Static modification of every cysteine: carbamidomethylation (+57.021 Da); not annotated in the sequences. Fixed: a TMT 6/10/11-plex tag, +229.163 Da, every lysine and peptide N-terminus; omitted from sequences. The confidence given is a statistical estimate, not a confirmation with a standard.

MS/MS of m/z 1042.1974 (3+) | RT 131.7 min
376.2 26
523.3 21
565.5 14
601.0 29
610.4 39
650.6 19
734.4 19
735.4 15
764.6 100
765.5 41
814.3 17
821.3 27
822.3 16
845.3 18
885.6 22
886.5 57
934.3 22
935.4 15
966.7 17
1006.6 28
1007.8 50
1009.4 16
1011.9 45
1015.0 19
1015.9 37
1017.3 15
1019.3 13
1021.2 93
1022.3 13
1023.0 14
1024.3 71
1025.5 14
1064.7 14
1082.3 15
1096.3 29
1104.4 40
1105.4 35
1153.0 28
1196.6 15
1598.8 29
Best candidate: RAEGSDVANAVLDGADCIM[Oxidation]LSGETAK (confidence 0.99)
Modifications: oxidation on M19
Error: +3.9 ppm
Source protein: Pyruvate kinase PKM (PKM, P14618)
Observed mass: 3123.570 Da
Residues the ladder does not order: R1-D6, V7-N9, L12-D13, G14-I18, G22-A25
Assigned peaks:
376.2 → y1
734.4 → y5
821.3 → y6
934.3 → y7
845.3 → b6
565.5 → b9^2
601.0 → b10^2
650.6 → b11^2
764.6 → b13^2
1023.0 → b18^2
1096.3 → b19^2
1153.0 → b20^2
1196.6 → b21^2
822.3 → y6 isotope
935.4 → y7 isotope

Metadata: Sample from Homo sapiens. Experimental condition: run type: fraction series; material: hiPSC-derived pancreatic endocrine cells and adult pancreatic islets (mixed in TMT pool); extract: basic pH reversed-phase peptide fraction. Proteolysis was carried out with trypsin. Data were collected with CID fragmentation on Orbitrap Fusion. Fragment m/z values are accurate only to about 0.5.